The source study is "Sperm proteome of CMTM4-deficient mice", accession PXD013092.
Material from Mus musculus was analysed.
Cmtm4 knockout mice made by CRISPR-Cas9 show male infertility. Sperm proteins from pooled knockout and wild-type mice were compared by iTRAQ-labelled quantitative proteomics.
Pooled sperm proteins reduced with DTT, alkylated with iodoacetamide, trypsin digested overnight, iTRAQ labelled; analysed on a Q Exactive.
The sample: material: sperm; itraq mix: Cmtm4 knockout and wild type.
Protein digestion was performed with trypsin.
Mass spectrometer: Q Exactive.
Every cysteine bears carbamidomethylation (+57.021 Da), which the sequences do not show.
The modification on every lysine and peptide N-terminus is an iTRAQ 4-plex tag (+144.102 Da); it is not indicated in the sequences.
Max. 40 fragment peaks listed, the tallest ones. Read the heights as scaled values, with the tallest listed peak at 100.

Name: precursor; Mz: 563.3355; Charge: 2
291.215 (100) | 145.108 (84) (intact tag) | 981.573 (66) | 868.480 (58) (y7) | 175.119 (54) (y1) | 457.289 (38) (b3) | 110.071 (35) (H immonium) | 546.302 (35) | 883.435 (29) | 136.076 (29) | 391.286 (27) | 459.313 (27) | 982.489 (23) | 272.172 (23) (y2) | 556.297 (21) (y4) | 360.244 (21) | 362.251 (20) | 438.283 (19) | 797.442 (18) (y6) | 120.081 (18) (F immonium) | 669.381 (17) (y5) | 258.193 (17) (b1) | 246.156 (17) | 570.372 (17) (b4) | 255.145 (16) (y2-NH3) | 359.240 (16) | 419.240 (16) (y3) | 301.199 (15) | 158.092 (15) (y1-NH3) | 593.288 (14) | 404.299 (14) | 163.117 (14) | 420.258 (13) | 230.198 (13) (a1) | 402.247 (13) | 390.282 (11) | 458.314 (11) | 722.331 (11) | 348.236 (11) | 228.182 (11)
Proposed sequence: LAQIHFPR (near certain)
Molecular formula: C50[13C]3H84N15[15N]O11; Monoisotopic mass: 1124.6576 Da; Mass error: -1.1 ppm; Share of listed intensity explained: 45%; Stretches of unproven order: none